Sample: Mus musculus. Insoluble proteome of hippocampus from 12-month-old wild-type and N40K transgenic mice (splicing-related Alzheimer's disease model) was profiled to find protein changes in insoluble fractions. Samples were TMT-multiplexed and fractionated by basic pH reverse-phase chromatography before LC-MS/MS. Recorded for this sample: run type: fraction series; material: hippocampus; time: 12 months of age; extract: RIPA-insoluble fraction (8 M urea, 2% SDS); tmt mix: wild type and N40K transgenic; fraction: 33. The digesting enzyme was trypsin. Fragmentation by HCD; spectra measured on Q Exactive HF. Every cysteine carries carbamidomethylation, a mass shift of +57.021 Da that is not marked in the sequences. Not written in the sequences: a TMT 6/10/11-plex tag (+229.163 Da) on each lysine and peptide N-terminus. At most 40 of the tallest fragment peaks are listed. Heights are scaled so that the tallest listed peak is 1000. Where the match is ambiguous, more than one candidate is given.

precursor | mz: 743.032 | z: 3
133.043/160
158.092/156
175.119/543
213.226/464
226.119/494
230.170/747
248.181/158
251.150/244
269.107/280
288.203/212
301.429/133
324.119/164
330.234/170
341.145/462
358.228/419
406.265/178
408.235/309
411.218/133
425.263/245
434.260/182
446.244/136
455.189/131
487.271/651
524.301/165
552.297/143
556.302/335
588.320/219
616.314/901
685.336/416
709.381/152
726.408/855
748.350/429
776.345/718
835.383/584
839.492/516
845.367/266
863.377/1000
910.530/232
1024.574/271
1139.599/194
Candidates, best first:
  QEECSPQDNALGLMHLR | 99%
PTMs: only the fixed ones
Calculated mass: 2226.0724 Da
Intensity explained: 84%
Bond coverage: 14 of 16
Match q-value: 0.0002
Source protein: WD repeat and FYVE domain-containing protein 3 (Wdfy3, Q6VNB8)
Position in protein: 13-29
Organism: Mus musculus
Peak labels:
863.377 b_5+
616.314 b_3+
726.408 y_6+
230.170 whole tag
776.345 b_4+
487.271 b_2+
835.383 a_5+
175.119 y_1+
839.492 y_7+
226.119 internal-PQ
341.145 internal-PQD
748.350 a_4+
358.228 b_1+
556.302 y_4+
408.235 y_3-NH3+
269.107 internal-MH
1024.574 y_9+
845.367 b_5-H2O+
425.263 y_3+
251.150 internal-HL
910.530 y_8+
588.320 a_3+
288.203 y_2+
1139.599 y_10+
330.234 a_1+
133.043 imm C(cam)
158.092 y_1-NH3+
709.381 y_6-NH3+
455.189 internal-PQDN